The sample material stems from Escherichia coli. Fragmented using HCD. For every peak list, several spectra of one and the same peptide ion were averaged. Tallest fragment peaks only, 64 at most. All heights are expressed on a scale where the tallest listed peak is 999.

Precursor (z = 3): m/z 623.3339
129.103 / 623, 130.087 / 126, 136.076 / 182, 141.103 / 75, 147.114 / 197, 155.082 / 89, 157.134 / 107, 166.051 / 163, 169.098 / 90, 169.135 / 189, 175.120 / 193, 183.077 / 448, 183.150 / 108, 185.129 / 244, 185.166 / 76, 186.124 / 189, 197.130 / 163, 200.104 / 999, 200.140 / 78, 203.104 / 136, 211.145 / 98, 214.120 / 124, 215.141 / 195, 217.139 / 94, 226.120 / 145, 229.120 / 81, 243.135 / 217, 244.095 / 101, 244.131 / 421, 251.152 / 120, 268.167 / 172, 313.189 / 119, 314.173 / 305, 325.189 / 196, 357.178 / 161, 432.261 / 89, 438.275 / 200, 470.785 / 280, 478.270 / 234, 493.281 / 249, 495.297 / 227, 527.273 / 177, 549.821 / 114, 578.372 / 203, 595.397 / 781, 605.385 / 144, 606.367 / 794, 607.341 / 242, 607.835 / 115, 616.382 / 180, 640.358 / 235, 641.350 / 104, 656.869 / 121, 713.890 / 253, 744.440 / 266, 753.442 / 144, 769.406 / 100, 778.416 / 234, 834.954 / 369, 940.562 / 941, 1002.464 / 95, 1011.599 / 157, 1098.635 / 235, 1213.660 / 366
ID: AQLENVDSAPVQALREK
Conf.: confident
Competing matches: none close
PTMs: none; Chemical formula: C79H134N24O28; Theoretical neutral mass: 1866.9799 Da; Share of listed intensity explained: 46%; Bond coverage: 12 of 16
Ion assignments: 147.114: y1, 432.261: y3, 616.382: y5, 744.440: y6, 940.562: y8, 470.785: y8 2+, 1011.599: y9, 1098.635: y10, 549.821: y10 2+, 1213.660: y11, 656.869: y12 2+, 713.890: y13 2+, 778.416: y14 2+, 834.954: y15 2+, 200.104: b2, 313.189: b3, 129.103: y1-H2O, 130.087: y1-NH3, 769.406: y14-H2O 2+, 183.077: b2-NH3, 268.167: int APV, 325.189: int PVQ, 357.178: int LEN